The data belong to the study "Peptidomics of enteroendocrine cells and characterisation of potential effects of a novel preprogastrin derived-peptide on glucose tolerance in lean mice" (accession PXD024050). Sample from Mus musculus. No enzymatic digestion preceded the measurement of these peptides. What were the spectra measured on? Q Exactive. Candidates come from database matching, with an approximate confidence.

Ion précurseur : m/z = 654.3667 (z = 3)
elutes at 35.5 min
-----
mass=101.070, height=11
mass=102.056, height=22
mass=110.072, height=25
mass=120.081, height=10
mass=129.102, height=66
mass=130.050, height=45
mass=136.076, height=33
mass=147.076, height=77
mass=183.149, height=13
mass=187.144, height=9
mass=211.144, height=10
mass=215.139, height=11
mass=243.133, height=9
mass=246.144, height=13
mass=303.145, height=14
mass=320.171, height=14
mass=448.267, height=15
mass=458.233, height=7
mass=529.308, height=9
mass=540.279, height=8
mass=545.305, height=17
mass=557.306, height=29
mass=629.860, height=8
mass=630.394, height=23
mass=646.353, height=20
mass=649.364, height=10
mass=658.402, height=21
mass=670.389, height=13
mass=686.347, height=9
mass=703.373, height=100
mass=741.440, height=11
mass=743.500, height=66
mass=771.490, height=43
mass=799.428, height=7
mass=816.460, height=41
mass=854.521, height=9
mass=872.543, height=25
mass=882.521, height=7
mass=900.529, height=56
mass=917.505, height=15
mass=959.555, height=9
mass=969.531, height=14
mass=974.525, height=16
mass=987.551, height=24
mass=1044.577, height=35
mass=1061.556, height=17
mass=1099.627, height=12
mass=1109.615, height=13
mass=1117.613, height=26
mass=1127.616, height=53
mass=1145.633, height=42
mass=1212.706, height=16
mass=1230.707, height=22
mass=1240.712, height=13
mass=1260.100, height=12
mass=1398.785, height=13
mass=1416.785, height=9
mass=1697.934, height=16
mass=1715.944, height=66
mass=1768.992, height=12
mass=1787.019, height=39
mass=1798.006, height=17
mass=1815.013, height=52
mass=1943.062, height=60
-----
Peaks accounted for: 147.08 [y1+ +Q] | 246.14 [y2+ +V] | 545.31 [y5+ +KGN] | 646.35 [y6+ +T] | 703.37 [y7+ +G] | 816.46 [y8+ +L] | 917.51 [y9+ +T] | 974.53 [y10+ +G] | 1061.56 [y11+ +S] | 1798.01 [y17+] | 320.17 [b2+ +YR] | 448.27 [b3+ +K] | 658.40 [b5+ +PL] | 771.49 [b6+ +L] | 900.53 [b7+ +E] | 1044.58 [b9+ +SG] | 1145.63 [b10+ +T] | 629.86 [b11++ +L] | 1416.79 [b13+ +GT] | 1715.94 [b16+ +KGN] | 1815.01 [b17+ +V] | 130.05 [y1-NH3+] | 686.35 [y7-NH3+] | 799.43 [y8-NH3+] | 303.15 [b2-NH3+] | 882.52 [b7-H2O+] | 1127.62 [b10-H2O+] | 1240.71 [b11-H2O+] | 649.36 [b12-H2O++] | 1398.79 [b13-H2O+] | 1697.93 [b16-H2O+] | 1787.02 [a17+] | 183.15 [internal PL-CO] | 187.14 [internal TL-CO] | 211.14 [internal PL] | 215.14 [internal TL] | 243.13 [internal LE] | 101.07 [imm(Q)] | 102.06 [imm(E)] | 136.08 [imm(Y)]
Proposed peptide: YRKPLLESGTLGTKGNVQ, 0.99
Modifications: none
Formula: C86H145N25O27
Monoisotopic mass: 1960.0742 Da
Cleavages seen: 14 of 17
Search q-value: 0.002
Observed mass: 1960.078 Da
Order not fixed by the main ion series: P4-L5, K14-N16